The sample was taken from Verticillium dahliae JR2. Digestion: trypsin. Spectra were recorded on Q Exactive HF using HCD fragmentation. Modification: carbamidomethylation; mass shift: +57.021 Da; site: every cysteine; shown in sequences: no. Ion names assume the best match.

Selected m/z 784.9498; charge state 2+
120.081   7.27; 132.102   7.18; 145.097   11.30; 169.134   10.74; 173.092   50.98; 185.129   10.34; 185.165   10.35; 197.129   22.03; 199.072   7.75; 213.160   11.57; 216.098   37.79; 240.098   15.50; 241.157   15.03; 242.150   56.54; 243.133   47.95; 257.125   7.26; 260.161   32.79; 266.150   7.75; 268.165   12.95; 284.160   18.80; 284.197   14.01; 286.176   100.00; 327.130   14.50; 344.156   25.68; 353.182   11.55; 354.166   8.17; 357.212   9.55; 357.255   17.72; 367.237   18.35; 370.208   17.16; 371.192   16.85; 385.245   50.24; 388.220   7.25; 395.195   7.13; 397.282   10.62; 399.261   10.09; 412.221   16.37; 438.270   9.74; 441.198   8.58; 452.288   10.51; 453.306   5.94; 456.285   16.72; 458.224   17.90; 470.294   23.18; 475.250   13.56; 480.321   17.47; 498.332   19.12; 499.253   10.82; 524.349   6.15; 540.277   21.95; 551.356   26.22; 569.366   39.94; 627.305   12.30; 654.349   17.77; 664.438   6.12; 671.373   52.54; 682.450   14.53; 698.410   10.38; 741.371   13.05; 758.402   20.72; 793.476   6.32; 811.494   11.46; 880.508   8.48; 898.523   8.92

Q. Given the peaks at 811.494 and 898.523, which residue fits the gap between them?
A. Measured gap 87.029 versus residue mass 87.032: a match to serine (S).

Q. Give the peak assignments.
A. 132.10 y1 +L; 260.16 y2 +Q; 388.22 y3 +Q; 475.25 y4 +S; 671.37 y6 +PV; 758.40 y7 +S; 173.09 b2 +TA; 286.18 b3 +L; 385.25 b4 +V; 498.33 b5 +L; 569.37 b6 +A; 682.45 b7 +L; 811.49 b8 +E; 898.52 b9 +S; 242.15 y2-H2O; 243.13 y2-NH3; 370.21 y3-H2O; 371.19 y3-NH3; 458.22 y4-NH3; 654.35 y6-NH3; 268.17 b3-H2O; 367.24 b4-H2O; 480.32 b5-H2O; 551.36 b6-H2O; 664.44 b7-H2O; 793.48 b8-H2O; 880.51 b9-H2O; 145.10 a2; 169.13 int(PV-CO); 185.13 int(AL); 185.17 int(LV-CO); 197.13 int(PV); 213.16 int(LV); 216.10 int(SQ); 257.13 int(QQ); 266.15 int(SPV-H2O); 284.16 int(SPV); 284.20 int(ALV); 344.16 int(SQQ); 397.28 int(ALVL); 412.22 int(PVSQ); 540.28 int(PVSQQ)

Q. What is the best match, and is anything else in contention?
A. TALVLALESPVSQQL
Confidence: secure, 99%

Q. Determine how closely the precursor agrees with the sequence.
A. Calc. m/z 784.9483, error +1.9 ppm.

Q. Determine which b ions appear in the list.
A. b2, b3, b4, b5, b6, b7, b8 and b9.